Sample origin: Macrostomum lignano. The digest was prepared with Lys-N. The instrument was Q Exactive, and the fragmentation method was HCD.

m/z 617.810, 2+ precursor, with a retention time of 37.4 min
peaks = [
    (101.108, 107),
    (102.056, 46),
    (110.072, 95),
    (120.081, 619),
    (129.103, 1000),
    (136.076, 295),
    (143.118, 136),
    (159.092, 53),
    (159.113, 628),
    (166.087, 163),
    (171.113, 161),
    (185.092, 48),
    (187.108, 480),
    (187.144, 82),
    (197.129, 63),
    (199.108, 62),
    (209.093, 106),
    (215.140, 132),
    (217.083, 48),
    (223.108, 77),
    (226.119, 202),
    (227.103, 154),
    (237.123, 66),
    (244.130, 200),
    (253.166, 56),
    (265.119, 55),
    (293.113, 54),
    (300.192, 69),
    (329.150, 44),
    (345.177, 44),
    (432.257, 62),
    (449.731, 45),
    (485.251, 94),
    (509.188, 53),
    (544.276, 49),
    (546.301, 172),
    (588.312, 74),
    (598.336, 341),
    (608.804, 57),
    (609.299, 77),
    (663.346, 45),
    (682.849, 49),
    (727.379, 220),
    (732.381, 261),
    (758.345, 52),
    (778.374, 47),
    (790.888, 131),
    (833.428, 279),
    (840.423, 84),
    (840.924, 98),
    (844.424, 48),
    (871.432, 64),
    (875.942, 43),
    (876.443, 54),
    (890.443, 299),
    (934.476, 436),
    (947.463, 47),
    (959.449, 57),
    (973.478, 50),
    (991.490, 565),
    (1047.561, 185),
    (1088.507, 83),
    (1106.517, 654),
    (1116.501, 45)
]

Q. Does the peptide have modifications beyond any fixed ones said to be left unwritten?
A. No, there is none to report.

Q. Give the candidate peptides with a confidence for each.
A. KDTYELRYF 0.99

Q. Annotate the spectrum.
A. 101.108: a1, 102.056: imm. E, 120.081: imm. F, 136.076: imm. Y, 166.087: y1, 217.083: internal DT, 226.119: b2-H2O, 227.103: b2-NH3, 237.123: internal TY-CO, 244.130: b2, 265.119: internal TY, 293.113: internal YE, 329.150: y2, 345.177: b3, 485.251: y3, 509.188: internal DTYE, 598.336: y4, 608.804: precursor-H2O++, 609.299: precursor-NH3++, 727.379: y5, 890.443: y6, 973.478: y7-H2O, 991.490: y7, 1088.507: y8-H2O, 1106.517: y8